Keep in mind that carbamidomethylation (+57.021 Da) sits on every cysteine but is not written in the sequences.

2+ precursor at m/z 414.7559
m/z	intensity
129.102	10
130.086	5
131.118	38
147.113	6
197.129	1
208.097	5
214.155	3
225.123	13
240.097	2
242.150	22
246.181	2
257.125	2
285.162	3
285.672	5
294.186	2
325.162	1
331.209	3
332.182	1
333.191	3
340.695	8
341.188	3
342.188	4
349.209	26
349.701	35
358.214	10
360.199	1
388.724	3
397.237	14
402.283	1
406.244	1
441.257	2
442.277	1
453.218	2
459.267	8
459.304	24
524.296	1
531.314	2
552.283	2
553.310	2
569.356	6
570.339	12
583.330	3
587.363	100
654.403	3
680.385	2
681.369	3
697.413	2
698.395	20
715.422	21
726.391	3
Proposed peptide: LQQGRVK - very high
Formula: C35H65N13O10; Intensity explained: 68%; Bond coverage: 6 of 6; Species: Trichoplusia ni; Neutral mass: 827.497 Da; Order not fixed by the main ion series: none
What each peak is:
- y1-18, 129.102
- y1-17, 130.086
- y1, 147.113
- a2, 214.155
- b2-17, 225.123
- b2, 242.150
- y2, 246.181
- QQ internal, 257.125
- y5-17(2+), 285.672
- y5(2+), 294.186
- b6-17(2+), 333.191
- QGR internal, 342.188
- y6-17(2+), 349.701
- y6(2+), 358.214
- y3, 402.283
- parent-17(2+), 406.244
- QGRV internal, 441.257
- y4-17, 442.277
- y4, 459.304
- y5-17, 570.339
- b5, 583.330
- y5, 587.363
- y6-17, 698.395
- y6, 715.422

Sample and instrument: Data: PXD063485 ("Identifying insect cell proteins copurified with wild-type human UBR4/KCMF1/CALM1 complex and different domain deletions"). The sample was sourced from Trichoplusia ni. Sample details: strain: High Five cells; material: purified recombinant human UBR4/KCMF1/CALM1 complex with copurified insect proteins; extract: HisTrap affinity and size-exclusion purification. Protease used: trypsin. The measurements used Orbitrap Exploris 480 as the mass spectrometer and HCD for fragmentation.